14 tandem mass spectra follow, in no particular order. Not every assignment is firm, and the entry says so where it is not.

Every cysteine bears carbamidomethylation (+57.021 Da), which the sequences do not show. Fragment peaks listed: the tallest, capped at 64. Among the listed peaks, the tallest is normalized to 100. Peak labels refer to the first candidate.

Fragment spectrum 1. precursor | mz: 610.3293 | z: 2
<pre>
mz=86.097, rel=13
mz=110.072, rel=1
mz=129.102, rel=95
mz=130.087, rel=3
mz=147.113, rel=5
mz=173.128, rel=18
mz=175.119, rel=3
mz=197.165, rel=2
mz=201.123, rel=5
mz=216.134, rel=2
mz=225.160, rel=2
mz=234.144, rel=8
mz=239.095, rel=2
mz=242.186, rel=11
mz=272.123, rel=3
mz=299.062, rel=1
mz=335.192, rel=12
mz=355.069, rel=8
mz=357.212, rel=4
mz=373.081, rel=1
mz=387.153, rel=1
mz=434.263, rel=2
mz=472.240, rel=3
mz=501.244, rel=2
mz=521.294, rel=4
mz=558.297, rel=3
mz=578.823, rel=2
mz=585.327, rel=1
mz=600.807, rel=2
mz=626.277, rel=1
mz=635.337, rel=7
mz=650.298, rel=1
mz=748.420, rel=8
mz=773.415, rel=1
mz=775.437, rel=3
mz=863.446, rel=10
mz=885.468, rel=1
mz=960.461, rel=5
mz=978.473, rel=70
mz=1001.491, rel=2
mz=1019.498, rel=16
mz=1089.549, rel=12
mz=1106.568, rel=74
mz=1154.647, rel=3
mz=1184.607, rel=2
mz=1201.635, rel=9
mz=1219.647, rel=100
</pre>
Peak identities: 147.113 (y1) | 234.144 (y2) | 335.192 (y3) | 434.263 (y4) | 521.294 (y5) | 635.337 (y6) | 748.420 (y7) | 863.446 (y8) | 978.473 (y9) | 1106.568 (y10) | 242.186 (b2) | 357.212 (b3) | 472.240 (b4) | 585.327 (b5) | 885.468 (b8) | 129.102 (y1-H2O) | 130.087 (y1-NH3) | 216.134 (y2-H2O) | 960.461 (y9-H2O) | 1089.549 (y10-NH3) | 225.160 (b2-NH3) | 1219.647 (p) | 173.128 (int. VT-CO) | 201.123 (int. VT) | 86.097 (imm L/I)
What it could be:
1. IKDDLNSVTSK [99%]
Theoretical neutral mass: 1218.6456 Da
Intensity explained: 87%

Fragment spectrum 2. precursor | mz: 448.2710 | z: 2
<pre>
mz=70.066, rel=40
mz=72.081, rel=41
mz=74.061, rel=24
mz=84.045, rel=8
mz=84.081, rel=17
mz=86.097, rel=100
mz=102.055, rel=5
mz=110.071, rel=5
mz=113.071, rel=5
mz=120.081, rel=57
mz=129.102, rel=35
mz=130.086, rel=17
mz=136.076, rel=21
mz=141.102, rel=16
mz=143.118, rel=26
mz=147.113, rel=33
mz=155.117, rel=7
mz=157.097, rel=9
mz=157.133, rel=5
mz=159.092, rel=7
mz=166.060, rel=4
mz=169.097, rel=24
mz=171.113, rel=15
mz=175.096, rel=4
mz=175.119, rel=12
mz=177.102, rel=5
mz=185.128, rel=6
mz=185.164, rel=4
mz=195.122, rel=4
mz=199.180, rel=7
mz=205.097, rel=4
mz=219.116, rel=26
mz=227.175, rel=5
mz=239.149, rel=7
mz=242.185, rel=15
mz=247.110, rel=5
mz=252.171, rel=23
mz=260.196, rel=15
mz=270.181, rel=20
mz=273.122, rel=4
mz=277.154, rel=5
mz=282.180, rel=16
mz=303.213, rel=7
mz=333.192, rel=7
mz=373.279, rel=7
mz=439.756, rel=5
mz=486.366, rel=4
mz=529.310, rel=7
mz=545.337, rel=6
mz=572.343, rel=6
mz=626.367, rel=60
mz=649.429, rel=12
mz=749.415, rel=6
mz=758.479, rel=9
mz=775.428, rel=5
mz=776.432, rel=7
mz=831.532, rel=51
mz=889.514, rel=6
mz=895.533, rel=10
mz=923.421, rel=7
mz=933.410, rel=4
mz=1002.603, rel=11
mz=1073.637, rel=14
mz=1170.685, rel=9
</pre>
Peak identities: 147.113 (y1) | 260.196 (y2) | 373.279 (y3) | 486.366 (y4) | 649.429 (y5) | 247.110 (b2) | 749.415 (b6) | 129.102 (y1-H2O) | 130.086 (y1-NH3) | 242.185 (y2-H2O) | 572.343 (b5-CH4SO) | 219.116 (a2) | 439.756 (p-NH3^2) | 895.533 (p) | 72.081 (imm V) | 84.081 (imm K-NH3) | 86.097 (imm L/I) | 136.076 (imm Y)
What it could be:
1. M(+15.99)VYLIIK [99%]
Theoretical neutral mass: 894.5249 Da
Intensity explained: 39%
From protein: Coatomer subunit gamma (At4g34450, Q0WW26)

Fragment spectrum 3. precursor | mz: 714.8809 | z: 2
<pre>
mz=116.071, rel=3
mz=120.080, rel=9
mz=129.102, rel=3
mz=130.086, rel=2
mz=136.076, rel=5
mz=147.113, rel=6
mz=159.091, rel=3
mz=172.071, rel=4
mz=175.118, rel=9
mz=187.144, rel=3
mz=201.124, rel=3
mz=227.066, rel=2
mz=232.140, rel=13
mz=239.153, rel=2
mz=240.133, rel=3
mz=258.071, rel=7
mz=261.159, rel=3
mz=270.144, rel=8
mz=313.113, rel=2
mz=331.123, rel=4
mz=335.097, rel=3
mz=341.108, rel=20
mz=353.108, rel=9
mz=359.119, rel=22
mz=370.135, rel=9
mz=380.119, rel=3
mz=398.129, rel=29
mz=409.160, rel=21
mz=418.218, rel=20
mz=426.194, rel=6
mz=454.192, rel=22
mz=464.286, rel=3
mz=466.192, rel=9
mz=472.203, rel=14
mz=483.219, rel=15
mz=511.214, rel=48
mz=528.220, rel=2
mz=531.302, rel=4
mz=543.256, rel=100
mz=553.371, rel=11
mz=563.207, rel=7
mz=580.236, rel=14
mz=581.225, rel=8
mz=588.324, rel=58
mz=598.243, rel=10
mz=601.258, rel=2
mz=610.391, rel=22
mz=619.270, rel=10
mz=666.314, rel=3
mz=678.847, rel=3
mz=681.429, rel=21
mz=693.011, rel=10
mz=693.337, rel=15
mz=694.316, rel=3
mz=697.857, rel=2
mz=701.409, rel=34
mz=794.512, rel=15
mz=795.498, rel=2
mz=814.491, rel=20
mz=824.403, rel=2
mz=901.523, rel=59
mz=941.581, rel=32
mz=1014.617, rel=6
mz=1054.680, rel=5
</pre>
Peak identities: 175.118 (y1) | 232.140 (y2) | 418.218 (y3) | 531.302 (y4) | 588.324 (y5) | 701.409 (y6) | 814.491 (y7) | 901.523 (y8) | 227.066 (b2-NH3) | 398.129 (b4-NH3) | 511.214 (b5-NH3) | 598.243 (b6-NH3) | 159.091 (imm W)
What it could be:
1. QDGNISLIGLWGR [99%]
Theoretical neutral mass: 1427.7521 Da
Intensity explained: 37%

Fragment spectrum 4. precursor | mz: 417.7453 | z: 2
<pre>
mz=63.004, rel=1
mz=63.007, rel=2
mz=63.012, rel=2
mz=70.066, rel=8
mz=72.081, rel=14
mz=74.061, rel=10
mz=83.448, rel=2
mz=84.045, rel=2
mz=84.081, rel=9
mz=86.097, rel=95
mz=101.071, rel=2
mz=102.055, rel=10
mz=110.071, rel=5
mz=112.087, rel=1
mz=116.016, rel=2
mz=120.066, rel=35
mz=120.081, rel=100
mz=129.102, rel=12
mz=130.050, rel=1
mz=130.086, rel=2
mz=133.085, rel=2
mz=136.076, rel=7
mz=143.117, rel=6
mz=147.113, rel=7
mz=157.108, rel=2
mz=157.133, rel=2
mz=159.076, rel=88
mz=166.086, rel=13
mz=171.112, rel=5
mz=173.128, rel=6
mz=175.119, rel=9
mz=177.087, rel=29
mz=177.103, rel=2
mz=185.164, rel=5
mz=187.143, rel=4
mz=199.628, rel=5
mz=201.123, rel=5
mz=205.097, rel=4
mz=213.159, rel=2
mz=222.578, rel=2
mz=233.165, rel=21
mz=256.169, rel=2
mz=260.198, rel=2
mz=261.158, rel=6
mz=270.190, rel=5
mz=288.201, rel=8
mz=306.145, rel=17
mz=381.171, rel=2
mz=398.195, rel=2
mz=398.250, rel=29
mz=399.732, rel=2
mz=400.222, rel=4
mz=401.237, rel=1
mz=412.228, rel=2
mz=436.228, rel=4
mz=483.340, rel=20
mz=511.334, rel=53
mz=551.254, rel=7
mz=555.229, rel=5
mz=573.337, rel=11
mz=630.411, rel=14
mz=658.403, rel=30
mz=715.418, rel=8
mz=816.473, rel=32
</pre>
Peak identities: 120.066 (y1) | 177.087 (y2) | 270.190 (b2) | 398.250 (b3) | 511.334 (b4) | 256.169 (b4^2) | 658.403 (b5) | 715.418 (b6) | 102.055 (y1-H2O) | 159.076 (y2-H2O) | 306.145 (y3-H2O) | 483.340 (a4) | 630.411 (a5) | 177.103 (int. FG-CO) | 205.097 (int. FG) | 233.165 (int. LF-CO) | 261.158 (int. LF) | 74.061 (imm T) | 84.045 (imm Q-NH3) | 86.097 (imm L/I) | 101.071 (imm Q) | 112.087 (imm R-NH3) | 120.081 (imm F)
What it could be:
1. RLQLFGT [98%]
Theoretical neutral mass: 833.4759 Da
Intensity explained: 72%

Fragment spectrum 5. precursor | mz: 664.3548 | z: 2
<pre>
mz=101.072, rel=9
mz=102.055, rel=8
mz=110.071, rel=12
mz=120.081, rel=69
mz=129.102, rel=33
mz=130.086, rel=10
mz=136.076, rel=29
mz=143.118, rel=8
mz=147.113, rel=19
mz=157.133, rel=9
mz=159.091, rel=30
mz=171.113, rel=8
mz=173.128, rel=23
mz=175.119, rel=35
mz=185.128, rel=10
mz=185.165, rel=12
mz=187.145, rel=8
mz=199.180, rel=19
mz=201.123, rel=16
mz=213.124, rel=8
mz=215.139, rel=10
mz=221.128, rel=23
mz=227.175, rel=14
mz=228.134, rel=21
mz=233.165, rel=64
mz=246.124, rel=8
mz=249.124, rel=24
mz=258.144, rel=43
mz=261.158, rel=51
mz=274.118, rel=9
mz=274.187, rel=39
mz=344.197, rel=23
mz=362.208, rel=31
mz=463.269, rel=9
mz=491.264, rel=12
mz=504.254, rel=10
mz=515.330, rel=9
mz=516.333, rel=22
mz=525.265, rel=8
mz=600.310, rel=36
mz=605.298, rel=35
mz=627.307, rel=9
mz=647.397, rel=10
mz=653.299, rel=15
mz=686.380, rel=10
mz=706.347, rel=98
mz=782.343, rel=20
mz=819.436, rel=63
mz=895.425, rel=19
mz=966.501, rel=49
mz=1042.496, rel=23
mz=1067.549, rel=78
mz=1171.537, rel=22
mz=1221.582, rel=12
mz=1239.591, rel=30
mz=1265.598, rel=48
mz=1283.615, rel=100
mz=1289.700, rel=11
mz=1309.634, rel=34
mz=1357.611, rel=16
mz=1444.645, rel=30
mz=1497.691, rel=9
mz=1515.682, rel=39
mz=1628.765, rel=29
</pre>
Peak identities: 175.119 (y1) | 504.254 (y5) | 605.298 (y6) | 706.347 (y7) | 819.436 (y8) | 966.501 (y9) | 1067.549 (y10) | 261.158 (b2) | 362.208 (b3) | 344.197 (b3-H2O) | 491.264 (b4-H2O) | 233.165 (a2) | 120.081 (imm F)
What it could be:
1. LFTFITTNSGAR [99%]
Theoretical neutral mass: 1326.6932 Da
Intensity explained: 37%

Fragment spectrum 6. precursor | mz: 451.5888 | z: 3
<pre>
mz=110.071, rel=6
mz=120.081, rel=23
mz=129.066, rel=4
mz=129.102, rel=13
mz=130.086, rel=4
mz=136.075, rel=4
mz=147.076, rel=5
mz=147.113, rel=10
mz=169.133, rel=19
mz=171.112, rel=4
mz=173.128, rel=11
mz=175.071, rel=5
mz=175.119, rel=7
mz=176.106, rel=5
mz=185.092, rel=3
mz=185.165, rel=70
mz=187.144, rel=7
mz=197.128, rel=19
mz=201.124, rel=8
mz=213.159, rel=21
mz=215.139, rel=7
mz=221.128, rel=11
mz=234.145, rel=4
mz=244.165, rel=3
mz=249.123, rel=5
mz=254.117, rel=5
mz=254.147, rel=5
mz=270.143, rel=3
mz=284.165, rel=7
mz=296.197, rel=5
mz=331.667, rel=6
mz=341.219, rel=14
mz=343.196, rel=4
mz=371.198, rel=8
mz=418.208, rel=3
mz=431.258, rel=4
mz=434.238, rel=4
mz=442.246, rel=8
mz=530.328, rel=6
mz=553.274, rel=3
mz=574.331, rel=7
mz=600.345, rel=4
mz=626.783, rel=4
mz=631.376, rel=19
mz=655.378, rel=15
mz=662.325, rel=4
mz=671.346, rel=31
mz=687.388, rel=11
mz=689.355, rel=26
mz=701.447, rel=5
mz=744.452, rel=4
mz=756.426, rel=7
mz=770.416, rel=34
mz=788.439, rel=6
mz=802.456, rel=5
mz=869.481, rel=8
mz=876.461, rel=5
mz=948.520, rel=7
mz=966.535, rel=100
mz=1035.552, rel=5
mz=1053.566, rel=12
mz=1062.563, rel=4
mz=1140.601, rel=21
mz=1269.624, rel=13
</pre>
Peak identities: 147.113 (y1) | 442.246 (y4) | 671.346 (y6) | 770.416 (y7) | 869.481 (y8) | 966.535 (y9) | 1053.566 (y10) | 1140.601 (y11) | 213.159 (b2) | 129.102 (y1-H2O) | 130.086 (y1-NH3) | 553.274 (y5-NH3) | 948.520 (y9-H2O) | 1035.552 (y10-H2O) | 185.165 (a2) | 147.076 (int. SS-CO) | 169.133 (int. PV-CO) | 173.128 (int. LS-CO) | 175.071 (int. SS) | 185.092 (int. SP) | 197.128 (int. PV) | 201.124 (int. LS) | 296.197 (int. PVV) | 110.071 (imm H)
What it could be:
1. VLSSPVVTQASHK [99%]
Theoretical neutral mass: 1351.7460 Da
Intensity explained: 59%

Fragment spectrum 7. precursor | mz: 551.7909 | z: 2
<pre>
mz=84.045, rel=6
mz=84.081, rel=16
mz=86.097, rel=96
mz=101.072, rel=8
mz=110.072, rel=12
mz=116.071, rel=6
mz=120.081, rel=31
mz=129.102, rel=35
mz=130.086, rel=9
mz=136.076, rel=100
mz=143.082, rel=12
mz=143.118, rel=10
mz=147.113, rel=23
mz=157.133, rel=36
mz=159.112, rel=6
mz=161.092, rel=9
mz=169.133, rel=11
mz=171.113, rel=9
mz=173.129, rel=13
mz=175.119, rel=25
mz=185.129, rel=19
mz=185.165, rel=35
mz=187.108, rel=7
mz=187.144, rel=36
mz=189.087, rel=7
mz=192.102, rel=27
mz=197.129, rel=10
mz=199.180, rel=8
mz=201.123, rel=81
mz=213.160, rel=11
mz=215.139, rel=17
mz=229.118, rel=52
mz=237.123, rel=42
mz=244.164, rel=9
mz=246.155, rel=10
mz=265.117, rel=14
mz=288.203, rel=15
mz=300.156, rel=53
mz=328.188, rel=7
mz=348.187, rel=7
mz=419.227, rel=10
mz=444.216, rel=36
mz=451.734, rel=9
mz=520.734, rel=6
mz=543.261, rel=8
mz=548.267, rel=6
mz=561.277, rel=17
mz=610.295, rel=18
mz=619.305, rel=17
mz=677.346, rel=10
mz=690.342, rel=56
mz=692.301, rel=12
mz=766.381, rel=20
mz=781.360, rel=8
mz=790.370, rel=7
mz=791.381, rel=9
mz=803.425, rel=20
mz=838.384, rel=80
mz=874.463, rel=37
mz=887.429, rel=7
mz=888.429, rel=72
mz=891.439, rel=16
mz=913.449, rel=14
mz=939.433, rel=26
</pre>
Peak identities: 147.113 (y1) | 348.187 (y3) | 419.227 (y4) | 548.267 (y5) | 619.305 (y6) | 690.342 (y7) | 803.425 (y8) | 874.463 (y9) | 229.118 (b2) | 300.156 (b3) | 129.102 (y1-H2O) | 130.086 (y1-NH3) | 939.433 (b10-NH3) | 201.123 (a2) | 84.045 (imm E-H2O) | 84.081 (imm K-NH3) | 86.097 (imm L/I)
What it could be:
1. DIAIAAEANSK [99%]
Theoretical neutral mass: 1101.5666 Da
Intensity explained: 38%

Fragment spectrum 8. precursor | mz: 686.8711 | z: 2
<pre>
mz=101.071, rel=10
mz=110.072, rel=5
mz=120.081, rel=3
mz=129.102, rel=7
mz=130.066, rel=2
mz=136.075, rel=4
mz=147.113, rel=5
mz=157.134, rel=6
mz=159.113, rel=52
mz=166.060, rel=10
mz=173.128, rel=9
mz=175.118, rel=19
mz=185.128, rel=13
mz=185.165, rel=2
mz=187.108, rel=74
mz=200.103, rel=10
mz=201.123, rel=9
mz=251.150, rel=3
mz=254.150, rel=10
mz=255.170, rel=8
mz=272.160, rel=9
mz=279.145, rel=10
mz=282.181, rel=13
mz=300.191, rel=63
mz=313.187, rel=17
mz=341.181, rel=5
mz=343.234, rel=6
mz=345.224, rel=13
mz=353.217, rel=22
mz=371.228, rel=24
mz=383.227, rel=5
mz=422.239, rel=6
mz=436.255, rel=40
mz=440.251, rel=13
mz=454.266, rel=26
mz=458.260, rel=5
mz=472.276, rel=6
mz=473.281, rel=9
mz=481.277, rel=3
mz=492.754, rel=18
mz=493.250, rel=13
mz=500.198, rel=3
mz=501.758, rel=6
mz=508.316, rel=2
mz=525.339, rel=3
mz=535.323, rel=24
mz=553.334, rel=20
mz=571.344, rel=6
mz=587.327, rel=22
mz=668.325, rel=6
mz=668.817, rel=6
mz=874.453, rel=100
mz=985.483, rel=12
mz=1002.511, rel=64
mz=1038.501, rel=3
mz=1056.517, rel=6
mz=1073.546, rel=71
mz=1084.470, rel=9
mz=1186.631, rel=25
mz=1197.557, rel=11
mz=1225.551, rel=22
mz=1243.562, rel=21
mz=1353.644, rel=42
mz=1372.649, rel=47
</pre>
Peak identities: 175.118 (y1) | 345.224 (y3) | 473.281 (y4) | 587.327 (y5) | 874.453 (y7) | 1002.511 (y8) | 501.758 (y8^2) | 1073.546 (y9) | 1186.631 (y10) | 187.108 (b2) | 300.191 (b3) | 371.228 (b4) | 985.483 (y8-NH3) | 492.754 (y8-H2O^2) | 493.250 (y8-NH3^2) | 1056.517 (y9-NH3) | 282.181 (b3-H2O) | 353.217 (b4-H2O) | 481.277 (b5-H2O) | 159.113 (a2) | 343.234 (a4) | 157.134 (int. LA-CO) | 185.128 (int. LA) | 200.103 (int. AQ) | 313.187 (int. LAQ) | 101.071 (imm Q)
What it could be:
1. SVLAQWTNQGIR [99%]
Theoretical neutral mass: 1371.7259 Da
Intensity explained: 62%

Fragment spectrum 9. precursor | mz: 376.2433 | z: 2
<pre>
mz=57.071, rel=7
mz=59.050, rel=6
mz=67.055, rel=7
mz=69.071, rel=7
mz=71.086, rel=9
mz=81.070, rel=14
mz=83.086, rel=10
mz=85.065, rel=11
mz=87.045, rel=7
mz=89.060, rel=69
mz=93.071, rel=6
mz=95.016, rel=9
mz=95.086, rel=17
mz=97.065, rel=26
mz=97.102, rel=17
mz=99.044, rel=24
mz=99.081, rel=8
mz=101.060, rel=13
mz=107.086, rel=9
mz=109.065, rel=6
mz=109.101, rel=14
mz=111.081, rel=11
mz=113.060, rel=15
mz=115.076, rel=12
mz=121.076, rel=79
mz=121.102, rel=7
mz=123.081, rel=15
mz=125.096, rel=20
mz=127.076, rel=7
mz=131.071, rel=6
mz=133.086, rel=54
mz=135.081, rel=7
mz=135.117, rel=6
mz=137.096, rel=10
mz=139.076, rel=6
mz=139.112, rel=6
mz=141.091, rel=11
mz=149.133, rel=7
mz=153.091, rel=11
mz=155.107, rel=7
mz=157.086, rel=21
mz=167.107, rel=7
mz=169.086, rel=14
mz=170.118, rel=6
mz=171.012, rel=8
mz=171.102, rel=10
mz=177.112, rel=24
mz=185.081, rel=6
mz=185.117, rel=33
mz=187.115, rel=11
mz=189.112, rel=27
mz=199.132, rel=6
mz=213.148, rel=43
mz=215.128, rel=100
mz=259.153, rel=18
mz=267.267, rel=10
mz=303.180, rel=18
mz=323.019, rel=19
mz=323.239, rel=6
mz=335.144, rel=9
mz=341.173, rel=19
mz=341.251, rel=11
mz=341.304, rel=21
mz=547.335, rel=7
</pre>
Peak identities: -
What it could be: not identified

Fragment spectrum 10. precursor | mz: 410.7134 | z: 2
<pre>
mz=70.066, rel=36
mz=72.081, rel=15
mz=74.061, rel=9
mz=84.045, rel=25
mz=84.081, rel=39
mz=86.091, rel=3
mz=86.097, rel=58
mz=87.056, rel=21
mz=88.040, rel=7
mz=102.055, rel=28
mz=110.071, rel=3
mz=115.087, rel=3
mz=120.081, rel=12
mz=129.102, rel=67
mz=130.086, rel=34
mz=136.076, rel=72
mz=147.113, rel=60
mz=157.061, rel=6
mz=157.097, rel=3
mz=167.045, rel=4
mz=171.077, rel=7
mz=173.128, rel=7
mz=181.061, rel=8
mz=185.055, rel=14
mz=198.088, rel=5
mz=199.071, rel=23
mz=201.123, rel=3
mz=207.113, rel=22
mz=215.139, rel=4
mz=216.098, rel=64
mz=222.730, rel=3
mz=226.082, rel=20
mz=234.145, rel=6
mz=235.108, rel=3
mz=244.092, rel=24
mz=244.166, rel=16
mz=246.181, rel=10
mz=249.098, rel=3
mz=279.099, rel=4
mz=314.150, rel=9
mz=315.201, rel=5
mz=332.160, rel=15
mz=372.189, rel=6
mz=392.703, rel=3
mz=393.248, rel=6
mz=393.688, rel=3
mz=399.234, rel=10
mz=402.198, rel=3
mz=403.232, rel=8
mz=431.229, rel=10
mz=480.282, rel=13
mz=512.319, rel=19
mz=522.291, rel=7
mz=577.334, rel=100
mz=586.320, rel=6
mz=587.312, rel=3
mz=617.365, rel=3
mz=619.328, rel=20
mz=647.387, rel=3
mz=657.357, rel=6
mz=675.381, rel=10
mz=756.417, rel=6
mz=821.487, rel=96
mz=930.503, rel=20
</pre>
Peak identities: 147.113 (y1) | 246.181 (y2) | 393.248 (y3) | 480.282 (y4) | 577.334 (y5) | 244.092 (b2) | 129.102 (y1-H2O) | 130.086 (y1-NH3) | 226.082 (b2-H2O) | 87.056 (a1) | 216.098 (a2) | 402.198 (p-NH3^2) | 314.150 (int. PSF-H2O) | 332.160 (int. PSF) | 431.229 (int. PSFV) | 70.066 (imm P) | 72.081 (imm V) | 84.045 (imm E-H2O) | 84.081 (imm K-NH3) | 102.055 (imm E) | 120.081 (imm F)
What it could be:
1. NEPSFVK [85%]
Theoretical neutral mass: 819.4127 Da
Intensity explained: 54%

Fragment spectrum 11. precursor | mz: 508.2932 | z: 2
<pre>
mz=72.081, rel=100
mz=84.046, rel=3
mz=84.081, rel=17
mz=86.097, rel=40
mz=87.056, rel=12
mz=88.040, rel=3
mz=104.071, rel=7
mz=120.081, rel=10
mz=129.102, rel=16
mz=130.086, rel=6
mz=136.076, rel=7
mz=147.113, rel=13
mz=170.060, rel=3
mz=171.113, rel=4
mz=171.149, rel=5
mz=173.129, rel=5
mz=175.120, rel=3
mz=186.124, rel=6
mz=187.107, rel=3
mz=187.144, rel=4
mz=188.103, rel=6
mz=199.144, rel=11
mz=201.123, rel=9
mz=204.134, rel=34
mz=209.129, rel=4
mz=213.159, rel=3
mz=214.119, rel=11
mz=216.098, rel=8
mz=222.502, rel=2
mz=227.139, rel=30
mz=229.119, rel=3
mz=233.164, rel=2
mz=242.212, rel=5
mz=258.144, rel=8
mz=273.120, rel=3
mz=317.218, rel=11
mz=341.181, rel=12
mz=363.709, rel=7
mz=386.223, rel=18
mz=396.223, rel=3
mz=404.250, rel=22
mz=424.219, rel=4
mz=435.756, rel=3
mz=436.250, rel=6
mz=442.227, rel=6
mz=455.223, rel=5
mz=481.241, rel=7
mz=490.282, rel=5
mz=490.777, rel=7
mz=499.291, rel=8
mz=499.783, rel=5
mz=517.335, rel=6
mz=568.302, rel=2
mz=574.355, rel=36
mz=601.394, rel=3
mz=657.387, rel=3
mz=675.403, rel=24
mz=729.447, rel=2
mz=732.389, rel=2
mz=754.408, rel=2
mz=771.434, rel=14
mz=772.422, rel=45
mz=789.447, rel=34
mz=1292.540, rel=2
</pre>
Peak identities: 147.113 (y1) | 201.123 (b2) | 657.387 (b6) | 772.422 (b7) | 129.102 (y1-H2O) | 130.086 (y1-NH3) | 227.139 (y2-NH3) | 341.181 (y3-H2O) | 754.408 (b7-H2O) | 173.129 (a2) | 499.291 (p-H2O^2) | 499.783 (p-NH3^2) | 84.046 (imm Q-NH3) | 84.081 (imm K-NH3) | 86.097 (imm L/I) | 88.040 (imm D)
What it could be:
1. SLKSLQDPK [50%]
2. VIPAGSSSIGK [25%]
The fragments do not clearly separate these candidates.

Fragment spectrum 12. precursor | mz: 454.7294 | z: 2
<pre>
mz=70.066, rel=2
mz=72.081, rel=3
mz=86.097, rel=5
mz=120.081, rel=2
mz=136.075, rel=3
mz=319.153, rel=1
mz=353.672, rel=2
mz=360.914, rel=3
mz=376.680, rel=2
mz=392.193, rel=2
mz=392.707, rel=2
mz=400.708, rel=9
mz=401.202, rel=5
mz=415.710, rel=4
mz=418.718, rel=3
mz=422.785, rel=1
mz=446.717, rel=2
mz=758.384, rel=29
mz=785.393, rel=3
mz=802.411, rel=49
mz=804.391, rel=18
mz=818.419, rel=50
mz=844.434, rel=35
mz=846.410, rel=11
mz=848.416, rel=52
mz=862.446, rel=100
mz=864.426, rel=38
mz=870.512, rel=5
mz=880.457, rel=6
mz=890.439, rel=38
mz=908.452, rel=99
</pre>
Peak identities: -
What it could be: unassigned

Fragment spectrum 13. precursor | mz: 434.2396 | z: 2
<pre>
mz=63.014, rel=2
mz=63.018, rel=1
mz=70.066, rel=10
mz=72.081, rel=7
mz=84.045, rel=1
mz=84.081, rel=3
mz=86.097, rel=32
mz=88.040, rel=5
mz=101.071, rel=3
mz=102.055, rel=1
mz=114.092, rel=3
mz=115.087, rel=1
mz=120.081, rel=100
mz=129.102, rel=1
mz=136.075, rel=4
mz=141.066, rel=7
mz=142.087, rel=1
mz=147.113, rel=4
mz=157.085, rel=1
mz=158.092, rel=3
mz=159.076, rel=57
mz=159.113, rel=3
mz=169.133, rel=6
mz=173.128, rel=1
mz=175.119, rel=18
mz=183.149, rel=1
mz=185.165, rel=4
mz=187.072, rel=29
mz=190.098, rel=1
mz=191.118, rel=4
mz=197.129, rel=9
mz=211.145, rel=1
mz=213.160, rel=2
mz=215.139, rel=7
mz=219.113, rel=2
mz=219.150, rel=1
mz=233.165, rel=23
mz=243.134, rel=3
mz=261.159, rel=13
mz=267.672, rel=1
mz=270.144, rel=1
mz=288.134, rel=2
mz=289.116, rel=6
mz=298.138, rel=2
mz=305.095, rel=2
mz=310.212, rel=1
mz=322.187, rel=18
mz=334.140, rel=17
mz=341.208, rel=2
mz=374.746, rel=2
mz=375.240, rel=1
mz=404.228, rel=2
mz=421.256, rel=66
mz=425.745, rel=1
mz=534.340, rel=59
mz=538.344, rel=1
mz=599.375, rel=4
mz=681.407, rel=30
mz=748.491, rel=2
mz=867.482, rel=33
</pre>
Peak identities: 175.119 (y1) | 322.187 (y2) | 421.256 (y3) | 534.340 (y4) | 267.672 (y4^2) | 681.407 (y5) | 341.208 (y5^2) | 187.072 (b2) | 334.140 (b3) | 158.092 (y1-NH3) | 404.228 (y3-NH3) | 88.040 (a1) | 159.076 (a2) | 185.165 (int. LV-CO) | 191.118 (int. AF-CO) | 213.160 (int. LV) | 219.113 (int. AF) | 233.165 (int. FL-CO) | 261.159 (int. FL) | 72.081 (imm V) | 86.097 (imm L/I) | 120.081 (imm F)
What it could be:
1. DAFLVFR [55%]
2. ADFLVFR [15%]
The fragments do not clearly separate these candidates.

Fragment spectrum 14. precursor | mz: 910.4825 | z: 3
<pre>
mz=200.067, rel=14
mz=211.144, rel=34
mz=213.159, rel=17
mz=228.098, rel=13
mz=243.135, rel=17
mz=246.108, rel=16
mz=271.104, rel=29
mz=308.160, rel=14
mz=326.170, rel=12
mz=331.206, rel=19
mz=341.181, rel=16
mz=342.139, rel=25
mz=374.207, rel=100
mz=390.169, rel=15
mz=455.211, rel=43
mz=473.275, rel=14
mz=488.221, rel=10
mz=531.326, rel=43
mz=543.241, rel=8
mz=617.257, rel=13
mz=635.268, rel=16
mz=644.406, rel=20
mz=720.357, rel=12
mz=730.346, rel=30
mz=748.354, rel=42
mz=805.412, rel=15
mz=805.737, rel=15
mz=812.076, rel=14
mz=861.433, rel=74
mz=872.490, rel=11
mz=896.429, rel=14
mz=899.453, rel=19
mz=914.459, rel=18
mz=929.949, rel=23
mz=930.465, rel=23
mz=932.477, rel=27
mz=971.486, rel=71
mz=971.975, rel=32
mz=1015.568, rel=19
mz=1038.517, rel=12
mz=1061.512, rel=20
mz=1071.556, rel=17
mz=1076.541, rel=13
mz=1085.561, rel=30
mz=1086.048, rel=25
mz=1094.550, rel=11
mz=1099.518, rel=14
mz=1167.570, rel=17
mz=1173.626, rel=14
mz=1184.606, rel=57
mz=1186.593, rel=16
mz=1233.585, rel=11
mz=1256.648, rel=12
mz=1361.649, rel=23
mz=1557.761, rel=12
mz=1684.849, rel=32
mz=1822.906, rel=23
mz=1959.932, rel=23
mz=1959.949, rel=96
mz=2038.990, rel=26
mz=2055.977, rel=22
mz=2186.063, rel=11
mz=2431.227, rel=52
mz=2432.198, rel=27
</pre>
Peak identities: -
What it could be: no confident match

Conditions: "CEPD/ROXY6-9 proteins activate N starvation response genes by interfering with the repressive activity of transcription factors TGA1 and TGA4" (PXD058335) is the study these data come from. The sample is from Arabidopsis thaliana. Roots labeled with 150 µM biotin for 1 h; streptavidin bead enrichment of biotinylated proteins, SDS-PAGE in-gel trypsin digest, C18 StageTip cleanup; nanoLC-MS/MS on Q Exactive HF, DDA top10 HCD. Cleavage enzyme: trypsin. For these measurements the instrument was Q Exactive HF. Fragment m/z values are singly charged equivalents where a charge could be assigned, and as recorded otherwise.